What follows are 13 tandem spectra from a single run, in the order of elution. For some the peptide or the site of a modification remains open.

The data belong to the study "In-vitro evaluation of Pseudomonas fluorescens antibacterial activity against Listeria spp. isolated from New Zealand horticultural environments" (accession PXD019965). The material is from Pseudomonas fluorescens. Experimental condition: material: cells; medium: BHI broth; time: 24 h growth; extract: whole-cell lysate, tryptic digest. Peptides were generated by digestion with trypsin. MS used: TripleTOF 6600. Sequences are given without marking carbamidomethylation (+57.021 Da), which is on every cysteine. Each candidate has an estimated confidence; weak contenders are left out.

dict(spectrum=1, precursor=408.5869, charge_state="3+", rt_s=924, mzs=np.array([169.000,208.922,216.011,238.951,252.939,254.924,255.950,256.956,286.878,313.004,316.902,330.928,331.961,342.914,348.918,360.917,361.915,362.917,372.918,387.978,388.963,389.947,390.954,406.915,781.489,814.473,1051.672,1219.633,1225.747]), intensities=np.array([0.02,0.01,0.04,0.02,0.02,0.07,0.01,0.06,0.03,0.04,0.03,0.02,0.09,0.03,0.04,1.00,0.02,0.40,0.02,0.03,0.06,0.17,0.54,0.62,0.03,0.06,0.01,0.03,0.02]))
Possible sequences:
1) TAAAKPAVKPAAK [about even, 50%]
Observed mass: 1222.739 Da
Peak identities:
m/z 781.489: y8
m/z 1051.672: y11

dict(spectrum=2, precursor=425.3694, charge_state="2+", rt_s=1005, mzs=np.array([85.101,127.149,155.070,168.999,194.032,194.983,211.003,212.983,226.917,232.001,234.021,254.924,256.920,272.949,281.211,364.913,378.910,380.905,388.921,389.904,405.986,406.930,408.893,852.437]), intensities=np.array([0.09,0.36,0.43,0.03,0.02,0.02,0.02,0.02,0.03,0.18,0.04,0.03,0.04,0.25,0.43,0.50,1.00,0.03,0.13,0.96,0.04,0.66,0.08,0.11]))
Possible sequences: no peptide assigned
Observed mass: 848.724 Da

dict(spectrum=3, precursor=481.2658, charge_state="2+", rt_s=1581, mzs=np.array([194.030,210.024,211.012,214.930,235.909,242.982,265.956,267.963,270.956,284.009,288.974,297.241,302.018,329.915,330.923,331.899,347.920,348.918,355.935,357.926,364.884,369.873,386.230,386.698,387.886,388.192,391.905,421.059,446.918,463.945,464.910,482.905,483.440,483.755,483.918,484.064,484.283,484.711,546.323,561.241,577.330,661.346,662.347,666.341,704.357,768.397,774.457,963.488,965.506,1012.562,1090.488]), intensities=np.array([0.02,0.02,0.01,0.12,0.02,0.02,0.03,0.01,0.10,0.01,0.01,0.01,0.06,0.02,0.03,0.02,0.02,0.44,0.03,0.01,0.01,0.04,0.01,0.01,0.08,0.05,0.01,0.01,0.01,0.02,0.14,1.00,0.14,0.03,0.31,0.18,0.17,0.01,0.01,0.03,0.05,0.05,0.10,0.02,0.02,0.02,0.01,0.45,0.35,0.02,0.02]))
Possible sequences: not identified
Observed mass: 960.517 Da

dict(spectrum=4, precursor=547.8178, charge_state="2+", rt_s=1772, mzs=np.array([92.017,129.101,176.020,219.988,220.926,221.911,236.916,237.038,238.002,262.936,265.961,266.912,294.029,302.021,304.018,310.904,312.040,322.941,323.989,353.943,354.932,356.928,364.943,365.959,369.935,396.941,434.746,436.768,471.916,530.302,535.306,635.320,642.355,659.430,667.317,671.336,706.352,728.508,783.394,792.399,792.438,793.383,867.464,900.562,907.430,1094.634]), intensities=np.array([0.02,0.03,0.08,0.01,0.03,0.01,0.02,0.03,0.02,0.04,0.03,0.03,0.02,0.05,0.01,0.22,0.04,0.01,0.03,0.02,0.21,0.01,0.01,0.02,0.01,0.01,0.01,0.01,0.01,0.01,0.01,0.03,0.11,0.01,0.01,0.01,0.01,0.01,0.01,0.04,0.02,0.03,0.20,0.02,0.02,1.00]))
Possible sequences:
1) VKPQPELQR [less likely, 35%]
Observed mass: 1093.621 Da
Peak identities:
m/z 642.355: y5
m/z 867.464: y7
m/z 1094.634: p

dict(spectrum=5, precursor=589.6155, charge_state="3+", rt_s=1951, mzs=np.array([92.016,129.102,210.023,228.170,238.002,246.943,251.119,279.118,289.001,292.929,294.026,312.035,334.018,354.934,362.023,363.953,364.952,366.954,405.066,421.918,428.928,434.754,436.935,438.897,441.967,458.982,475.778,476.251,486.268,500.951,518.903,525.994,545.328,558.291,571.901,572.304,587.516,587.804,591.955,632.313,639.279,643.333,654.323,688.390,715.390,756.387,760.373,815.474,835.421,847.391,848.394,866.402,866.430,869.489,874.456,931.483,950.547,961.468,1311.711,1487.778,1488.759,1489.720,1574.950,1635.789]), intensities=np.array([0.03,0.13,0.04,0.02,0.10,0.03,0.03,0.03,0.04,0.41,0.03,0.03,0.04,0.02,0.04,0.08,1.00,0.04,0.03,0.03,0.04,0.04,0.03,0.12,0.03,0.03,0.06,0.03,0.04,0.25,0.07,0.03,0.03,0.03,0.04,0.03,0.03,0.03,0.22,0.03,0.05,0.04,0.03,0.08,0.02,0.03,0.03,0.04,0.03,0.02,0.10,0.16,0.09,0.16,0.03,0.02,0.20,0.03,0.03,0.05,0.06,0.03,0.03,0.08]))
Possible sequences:
1) MFGSNDDKKTPAAAGEK [about even, 40%]
Observed mass: 1765.825 Da
Peak identities:
m/z 129.102: y1-H2O
m/z 251.119: a2
m/z 279.118: b2
m/z 643.333: y7
m/z 1488.759: y15
m/z 1635.789: y16

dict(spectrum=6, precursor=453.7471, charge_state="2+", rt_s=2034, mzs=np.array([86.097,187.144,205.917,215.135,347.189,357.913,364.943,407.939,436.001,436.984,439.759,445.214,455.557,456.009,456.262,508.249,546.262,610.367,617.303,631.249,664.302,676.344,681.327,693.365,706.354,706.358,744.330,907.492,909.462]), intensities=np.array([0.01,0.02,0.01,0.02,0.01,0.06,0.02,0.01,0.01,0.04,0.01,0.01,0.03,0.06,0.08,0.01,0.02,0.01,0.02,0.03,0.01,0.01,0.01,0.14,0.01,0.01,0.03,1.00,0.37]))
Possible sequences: no confident match
Observed mass: 905.480 Da

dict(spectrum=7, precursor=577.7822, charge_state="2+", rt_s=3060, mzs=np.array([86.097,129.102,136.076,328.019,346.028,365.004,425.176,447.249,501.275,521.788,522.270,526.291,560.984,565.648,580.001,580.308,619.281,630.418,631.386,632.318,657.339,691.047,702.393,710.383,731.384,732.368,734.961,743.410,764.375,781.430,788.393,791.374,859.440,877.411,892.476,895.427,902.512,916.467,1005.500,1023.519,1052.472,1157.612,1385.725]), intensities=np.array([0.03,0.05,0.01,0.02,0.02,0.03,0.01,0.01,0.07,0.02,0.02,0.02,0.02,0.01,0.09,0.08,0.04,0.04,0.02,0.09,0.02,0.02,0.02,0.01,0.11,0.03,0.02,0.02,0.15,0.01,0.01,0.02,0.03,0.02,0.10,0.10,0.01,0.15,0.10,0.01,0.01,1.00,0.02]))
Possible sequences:
1) MMKGGMAGLMK [highly likely, 85%]
Explained intensity: 13% | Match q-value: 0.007 | Observed mass: 1153.550 Da
Peak identities:
m/z 86.097: immonium L/I
m/z 129.102: y1-H2O
m/z 764.375: y8
m/z 877.411: b9
m/z 892.476: y9
m/z 1023.519: y10

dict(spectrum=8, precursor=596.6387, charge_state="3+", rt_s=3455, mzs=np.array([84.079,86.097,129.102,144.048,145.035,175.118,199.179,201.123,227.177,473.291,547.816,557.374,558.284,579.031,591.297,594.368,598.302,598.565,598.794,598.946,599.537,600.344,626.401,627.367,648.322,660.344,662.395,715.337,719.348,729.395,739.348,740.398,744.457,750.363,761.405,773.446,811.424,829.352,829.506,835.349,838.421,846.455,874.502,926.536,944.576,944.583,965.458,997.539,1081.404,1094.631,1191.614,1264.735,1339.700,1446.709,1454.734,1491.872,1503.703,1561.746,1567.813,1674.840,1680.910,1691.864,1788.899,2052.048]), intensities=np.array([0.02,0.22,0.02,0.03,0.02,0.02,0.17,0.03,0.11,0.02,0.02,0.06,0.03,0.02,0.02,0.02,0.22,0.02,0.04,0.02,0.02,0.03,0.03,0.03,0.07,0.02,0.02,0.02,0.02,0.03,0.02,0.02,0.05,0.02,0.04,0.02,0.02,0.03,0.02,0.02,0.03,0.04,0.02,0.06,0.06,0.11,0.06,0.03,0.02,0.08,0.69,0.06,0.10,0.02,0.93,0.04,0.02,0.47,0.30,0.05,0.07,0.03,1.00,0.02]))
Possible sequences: not identified
Observed mass: 1786.894 Da

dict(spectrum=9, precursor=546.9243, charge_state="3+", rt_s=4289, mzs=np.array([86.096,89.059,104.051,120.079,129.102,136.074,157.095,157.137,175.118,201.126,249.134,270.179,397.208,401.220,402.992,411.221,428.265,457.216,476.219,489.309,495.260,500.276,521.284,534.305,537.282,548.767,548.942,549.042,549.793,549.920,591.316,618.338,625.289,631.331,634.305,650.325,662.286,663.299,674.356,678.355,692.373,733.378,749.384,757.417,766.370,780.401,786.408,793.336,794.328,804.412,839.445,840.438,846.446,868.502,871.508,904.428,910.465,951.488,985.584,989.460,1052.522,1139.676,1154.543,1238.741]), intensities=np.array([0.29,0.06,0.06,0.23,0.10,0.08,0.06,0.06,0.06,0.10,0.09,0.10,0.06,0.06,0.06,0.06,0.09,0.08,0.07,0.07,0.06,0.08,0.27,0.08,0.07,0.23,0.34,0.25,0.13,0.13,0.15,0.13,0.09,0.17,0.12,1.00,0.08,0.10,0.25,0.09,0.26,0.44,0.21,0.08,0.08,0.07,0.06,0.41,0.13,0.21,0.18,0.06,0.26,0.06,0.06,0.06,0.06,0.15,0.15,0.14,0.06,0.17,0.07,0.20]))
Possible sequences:
1) VFHDYMPVEFQAR [highly likely, 85%]
Explained intensity: 30% | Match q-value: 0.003 | Observed mass: 1637.751 Da
Peak identities:
m/z 104.051: immonium M
m/z 120.079: immonium F
m/z 136.074: immonium Y
m/z 175.118: y1
m/z 521.284: y4
m/z 650.325: y5
m/z 662.286: b5
m/z 749.384: y6
m/z 793.336: b6
m/z 846.446: y7
m/z 989.460: b8

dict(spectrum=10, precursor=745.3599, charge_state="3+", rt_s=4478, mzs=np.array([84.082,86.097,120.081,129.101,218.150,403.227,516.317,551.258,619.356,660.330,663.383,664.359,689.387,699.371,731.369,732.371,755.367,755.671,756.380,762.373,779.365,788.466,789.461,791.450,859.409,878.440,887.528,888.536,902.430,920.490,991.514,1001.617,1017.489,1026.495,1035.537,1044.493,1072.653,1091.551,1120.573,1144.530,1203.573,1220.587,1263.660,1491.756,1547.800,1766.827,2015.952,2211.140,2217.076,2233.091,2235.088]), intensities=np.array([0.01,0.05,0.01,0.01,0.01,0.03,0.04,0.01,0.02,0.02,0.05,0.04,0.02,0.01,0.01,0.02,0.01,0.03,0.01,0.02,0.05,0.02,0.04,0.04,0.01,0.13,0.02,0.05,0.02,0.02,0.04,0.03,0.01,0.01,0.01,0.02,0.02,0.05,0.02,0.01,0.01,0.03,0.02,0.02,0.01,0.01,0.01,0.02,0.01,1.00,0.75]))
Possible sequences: no confident match
Observed mass: 2233.058 Da

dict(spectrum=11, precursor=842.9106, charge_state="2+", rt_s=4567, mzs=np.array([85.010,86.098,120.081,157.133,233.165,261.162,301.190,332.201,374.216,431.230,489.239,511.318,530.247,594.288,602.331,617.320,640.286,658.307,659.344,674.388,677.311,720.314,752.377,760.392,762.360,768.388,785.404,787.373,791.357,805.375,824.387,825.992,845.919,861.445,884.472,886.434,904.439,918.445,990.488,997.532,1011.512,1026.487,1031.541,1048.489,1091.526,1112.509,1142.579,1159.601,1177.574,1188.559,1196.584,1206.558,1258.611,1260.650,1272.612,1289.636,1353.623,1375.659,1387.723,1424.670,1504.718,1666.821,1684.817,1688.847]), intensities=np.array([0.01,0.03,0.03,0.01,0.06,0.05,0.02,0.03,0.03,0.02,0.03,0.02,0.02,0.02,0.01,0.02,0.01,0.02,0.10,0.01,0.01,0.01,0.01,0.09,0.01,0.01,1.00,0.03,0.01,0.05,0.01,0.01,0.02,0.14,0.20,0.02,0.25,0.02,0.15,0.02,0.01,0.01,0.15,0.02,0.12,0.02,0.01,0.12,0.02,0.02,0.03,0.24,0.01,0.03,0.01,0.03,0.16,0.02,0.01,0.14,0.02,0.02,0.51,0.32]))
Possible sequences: unidentified
Observed mass: 1683.807 Da

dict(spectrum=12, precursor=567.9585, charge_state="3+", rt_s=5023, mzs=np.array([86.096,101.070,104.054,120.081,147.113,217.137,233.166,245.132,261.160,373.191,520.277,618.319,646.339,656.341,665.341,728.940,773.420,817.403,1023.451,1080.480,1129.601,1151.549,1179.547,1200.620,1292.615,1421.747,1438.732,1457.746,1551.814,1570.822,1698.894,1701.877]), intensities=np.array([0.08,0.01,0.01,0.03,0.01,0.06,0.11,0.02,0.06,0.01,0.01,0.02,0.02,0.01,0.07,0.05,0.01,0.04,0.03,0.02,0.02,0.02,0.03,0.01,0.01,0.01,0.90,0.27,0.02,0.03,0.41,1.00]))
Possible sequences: none found
Observed mass: 1700.854 Da

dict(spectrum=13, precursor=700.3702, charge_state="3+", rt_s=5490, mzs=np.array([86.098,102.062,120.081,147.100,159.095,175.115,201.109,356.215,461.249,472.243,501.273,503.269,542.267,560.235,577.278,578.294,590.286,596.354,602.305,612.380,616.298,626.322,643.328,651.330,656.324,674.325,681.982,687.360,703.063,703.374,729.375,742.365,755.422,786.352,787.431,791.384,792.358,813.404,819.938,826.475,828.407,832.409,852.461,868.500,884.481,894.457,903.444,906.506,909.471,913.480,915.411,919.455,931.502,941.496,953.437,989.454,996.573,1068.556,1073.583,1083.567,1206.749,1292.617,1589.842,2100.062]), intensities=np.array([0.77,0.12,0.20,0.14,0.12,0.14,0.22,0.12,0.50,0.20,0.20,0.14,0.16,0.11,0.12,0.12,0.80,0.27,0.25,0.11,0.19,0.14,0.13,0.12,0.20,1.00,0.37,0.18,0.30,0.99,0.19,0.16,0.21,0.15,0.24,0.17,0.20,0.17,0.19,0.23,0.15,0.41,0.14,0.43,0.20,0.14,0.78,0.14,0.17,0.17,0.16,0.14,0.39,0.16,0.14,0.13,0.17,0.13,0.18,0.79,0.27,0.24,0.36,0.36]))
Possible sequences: no peptide assigned
Observed mass: 2098.089 Da